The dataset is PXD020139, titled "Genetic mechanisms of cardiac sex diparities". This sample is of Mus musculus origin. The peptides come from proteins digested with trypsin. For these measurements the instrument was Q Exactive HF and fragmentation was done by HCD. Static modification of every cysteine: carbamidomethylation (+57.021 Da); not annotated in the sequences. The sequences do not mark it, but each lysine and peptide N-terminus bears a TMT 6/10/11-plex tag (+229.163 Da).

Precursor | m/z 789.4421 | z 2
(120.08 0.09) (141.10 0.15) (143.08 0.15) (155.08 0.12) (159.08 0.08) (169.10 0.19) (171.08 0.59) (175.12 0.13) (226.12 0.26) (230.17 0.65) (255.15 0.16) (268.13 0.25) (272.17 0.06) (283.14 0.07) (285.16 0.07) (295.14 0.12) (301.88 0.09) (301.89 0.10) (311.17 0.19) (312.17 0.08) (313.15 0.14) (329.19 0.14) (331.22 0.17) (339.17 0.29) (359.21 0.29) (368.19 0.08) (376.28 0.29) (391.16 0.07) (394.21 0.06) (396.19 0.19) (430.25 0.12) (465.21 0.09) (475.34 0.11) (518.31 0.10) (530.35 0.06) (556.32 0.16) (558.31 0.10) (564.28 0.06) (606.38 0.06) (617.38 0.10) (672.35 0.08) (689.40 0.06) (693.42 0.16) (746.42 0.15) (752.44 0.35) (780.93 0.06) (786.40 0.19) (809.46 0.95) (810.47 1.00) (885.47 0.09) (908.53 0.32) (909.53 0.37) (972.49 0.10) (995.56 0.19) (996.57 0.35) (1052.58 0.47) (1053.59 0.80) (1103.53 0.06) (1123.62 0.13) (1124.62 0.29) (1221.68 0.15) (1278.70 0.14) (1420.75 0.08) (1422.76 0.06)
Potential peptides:
1) EAQNNVSMVK 90%
Mods: only the fixed ones; Molecular formula: C61[13C]8H118N16[15N]2O21S; Theoretical neutral mass: 1576.8649 Da; Error: +3.0 ppm; Explained intensity: 20%; Backbone bonds with an ion: 9 of 9; Organism: Mus musculus; Precursor neutral mass: 1576.870 Da
Peak labels:
230.17  whole tag
331.22  a1
359.21  b1
376.28  y1
430.25  b2
475.34  y2
558.31  b3
606.38  y3
672.35  b4
693.42  y4
780.93  precursor-NH3(2+)
786.40  b5
885.47  b6
972.49  b7
1103.53  b8